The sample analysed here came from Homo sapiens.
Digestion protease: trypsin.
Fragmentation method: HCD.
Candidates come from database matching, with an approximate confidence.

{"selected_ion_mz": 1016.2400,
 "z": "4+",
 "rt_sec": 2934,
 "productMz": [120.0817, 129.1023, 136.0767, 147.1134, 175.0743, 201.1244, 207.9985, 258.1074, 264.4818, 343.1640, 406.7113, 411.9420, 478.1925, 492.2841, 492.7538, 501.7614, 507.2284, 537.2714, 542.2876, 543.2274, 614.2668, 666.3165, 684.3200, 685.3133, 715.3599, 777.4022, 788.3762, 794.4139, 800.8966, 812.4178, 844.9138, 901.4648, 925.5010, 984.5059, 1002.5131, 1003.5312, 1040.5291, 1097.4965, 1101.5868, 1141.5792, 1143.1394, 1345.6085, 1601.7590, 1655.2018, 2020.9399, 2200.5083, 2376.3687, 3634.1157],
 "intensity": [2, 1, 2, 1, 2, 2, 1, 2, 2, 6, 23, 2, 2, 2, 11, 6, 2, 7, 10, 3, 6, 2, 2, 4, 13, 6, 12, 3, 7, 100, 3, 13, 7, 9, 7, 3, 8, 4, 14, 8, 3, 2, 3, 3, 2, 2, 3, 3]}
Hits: {"AASKDDSIITVLTGNGDYYSSGNDLTNFTDIPPGGVEEK selected as M+1": 0.70, "AASKDDSIITVLTGN[Deamidated]GDYYSSGNDLTNFTDIPPGGVEEK": 0.15}
Protein: Enoyl-CoA delta isomerase 2 (ECI2, O75521)
Residues: 178-216
Organism: Homo sapiens
Peak annotations, assuming the first:
147.11 → y1
715.36 → y7
812.42 → y8
406.71 → y8^2
925.50 → y9
1040.53 → y10
1141.58 → y11
788.38 → b8
901.46 → b9
1002.51 → b10
501.76 → b10^2
1101.59 → b11
129.10 → y1-18
794.41 → y8-18
984.51 → b10-18
492.75 → b10-18^2
542.29 → b11-18^2
201.12 → internal SI
343.16 → internal NDL
478.19 → internal NFTD
537.27 → internal PPGGVE
120.08 → imm(F)
136.08 → imm(Y)